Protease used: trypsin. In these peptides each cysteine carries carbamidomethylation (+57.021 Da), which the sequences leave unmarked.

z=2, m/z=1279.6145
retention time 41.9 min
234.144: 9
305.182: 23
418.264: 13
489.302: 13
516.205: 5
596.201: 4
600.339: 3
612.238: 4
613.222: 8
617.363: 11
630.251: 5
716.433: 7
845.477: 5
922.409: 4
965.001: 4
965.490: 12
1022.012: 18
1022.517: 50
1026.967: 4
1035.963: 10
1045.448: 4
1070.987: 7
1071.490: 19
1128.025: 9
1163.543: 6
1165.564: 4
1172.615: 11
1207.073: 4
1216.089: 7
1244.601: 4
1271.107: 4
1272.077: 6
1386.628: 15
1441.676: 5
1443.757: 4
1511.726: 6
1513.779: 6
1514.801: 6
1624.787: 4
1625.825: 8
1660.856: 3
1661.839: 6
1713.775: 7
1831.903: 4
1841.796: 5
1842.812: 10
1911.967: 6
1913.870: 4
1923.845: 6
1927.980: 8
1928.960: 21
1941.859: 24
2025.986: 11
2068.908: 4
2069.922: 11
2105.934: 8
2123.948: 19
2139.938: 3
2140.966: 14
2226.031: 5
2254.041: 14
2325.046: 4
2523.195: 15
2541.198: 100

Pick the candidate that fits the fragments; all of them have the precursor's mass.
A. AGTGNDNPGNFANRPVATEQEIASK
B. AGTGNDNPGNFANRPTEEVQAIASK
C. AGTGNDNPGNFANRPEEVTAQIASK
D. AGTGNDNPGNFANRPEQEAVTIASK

AGTGNDNPGNFANRPTEEVQAIASK, candidate B.

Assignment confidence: secure
Explained peaks: y(2) +SK = 234.144 | y(3) +A = 305.182 | y(4) +I = 418.264 | y(5) +A = 489.302 | y(6) +Q = 617.363 | y(7) +V = 716.433 | y(8) +E = 845.477 | y(11) +PTE = 1172.615 | y(14) +ANR = 1513.779 | y(15) +F = 1660.856 | y(17) +GN = 1831.903 | y(18) +P = 1928.960 | y(18)^2+ = 965.001 | y(19)^2+ +N = 1022.012 | b(6) = 516.205 | b(7) +N = 630.251 | b(11) = 1045.448 | b(14) +ANR = 1386.628 | b(17) +PTE = 1713.775 | b(18) +E = 1842.812 | b(19) +V = 1941.859 | b(20) +Q = 2069.922 | b(21) +A = 2140.966 | b(21)^2+ = 1070.987 | b(22) +I = 2254.041 | b(23) +A = 2325.046 | y(6)-NH3 = 600.339 | y(18)-NH3 = 1911.967 | y(19)-NH3 = 2025.986 | y(21)-NH3^2+ = 1128.025 | y(23)-NH3^2+ = 1207.073 | b(7)-H2O = 612.238 | b(7)-NH3 = 613.222 | b(19)-H2O = 1923.845 | b(20)-NH3^2+ = 1026.967 | b(21)-NH3 = 2123.948 | a(19) = 1913.870 | precursor-NH3^2+ = 1271.107